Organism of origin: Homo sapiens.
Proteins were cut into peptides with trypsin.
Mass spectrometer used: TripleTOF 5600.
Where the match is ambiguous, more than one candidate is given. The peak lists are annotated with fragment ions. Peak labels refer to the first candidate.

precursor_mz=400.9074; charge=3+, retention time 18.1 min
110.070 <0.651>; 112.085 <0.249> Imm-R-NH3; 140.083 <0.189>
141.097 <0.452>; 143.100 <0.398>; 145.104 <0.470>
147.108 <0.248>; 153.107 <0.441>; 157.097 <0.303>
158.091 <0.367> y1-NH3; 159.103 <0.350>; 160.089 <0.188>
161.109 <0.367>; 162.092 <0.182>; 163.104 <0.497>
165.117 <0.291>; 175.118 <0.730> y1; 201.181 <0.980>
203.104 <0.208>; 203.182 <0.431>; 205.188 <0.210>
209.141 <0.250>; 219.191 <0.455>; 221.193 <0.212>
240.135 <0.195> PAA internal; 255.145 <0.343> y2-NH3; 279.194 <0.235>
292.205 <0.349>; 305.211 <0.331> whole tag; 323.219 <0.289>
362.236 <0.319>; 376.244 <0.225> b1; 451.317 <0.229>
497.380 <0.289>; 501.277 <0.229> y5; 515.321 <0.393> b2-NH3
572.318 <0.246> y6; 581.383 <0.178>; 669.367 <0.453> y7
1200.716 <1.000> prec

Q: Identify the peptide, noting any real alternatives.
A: (+304.21)-ARPAAASPR
Probability: 99%